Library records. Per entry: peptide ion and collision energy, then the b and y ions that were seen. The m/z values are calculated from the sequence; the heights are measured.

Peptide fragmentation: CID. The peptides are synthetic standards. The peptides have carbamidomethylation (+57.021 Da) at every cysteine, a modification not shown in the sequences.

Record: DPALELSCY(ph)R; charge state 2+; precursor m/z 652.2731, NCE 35
1129.427:3 [b9]
1091.459:7 [y8]
1020.422:27 [y7]
907.338:76 [y6]
886.398:3 [b8]
778.295:70 [y5]
726.367:22 [b7]
665.211:100 [y4]
639.335:70 [b6]
594.760:21 [y9++]
578.179:35 [y3]
546.233:10 [y8++]
526.251:56 [b5]
510.715:3 [y7++]
454.173:1 [y6++]
418.149:9 [y2]
397.208:34 [b4]
389.651:4 [y5++]
284.124:38 [b3]
213.087:6 [b2]

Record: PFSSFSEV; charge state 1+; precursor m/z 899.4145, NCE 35
802.362:4 [y7]
782.336:100 [b7]
655.293:11 [y6]
653.293:29 [b6]
568.261:6 [y5]
566.261:39 [b5]
481.229:5 [y4]
419.193:11 [b4]
334.161:3 [y3]
332.160:24 [b3]

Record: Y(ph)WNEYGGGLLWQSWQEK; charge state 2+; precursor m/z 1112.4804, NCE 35
1980.924:2 [y16]
1948.805:6 [b15]
1820.747:6 [b14]
1794.845:4 [y15]
1680.802:12 [y14]
1634.667:4 [b13]
1551.759:44 [y13]
1547.635:21 [b12]
1419.577:33 [b11]
1388.696:100 [y12]
1331.674:21 [y11]
1274.653:23 [y10]
1233.498:40 [b10]
1217.631:10 [y9]
1120.414:4 [b9]
1104.547:40 [y8]
1007.329:17 [b8]
991.463:69 [y7]
990.966:15 [y16++]
950.308:10 [b7]
897.926:21 [y15++]
893.287:6 [b6]
840.904:4 [y14++]
836.265:15 [b5]
805.384:38 [y6]
776.383:2 [y13++]
694.852:2 [y12++]
677.325:35 [y5]
673.202:21 [b4]
590.293:12 [y4]
544.159:4 [b3]
430.116:15 [b2]
404.214:8 [y3]

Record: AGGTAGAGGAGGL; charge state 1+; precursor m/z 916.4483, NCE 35
845.411:9 [y12]
788.390:65 [y11]
785.354:41 [b12]
731.368:26 [y10]
728.332:29 [b11]
671.311:47 [b10]
630.321:50 [y9]
600.274:15 [b9]
559.283:100 [y8]
543.252:21 [b8]
502.262:26 [y7]
486.231:24 [b7]
431.225:29 [y6]
374.203:6 [y5]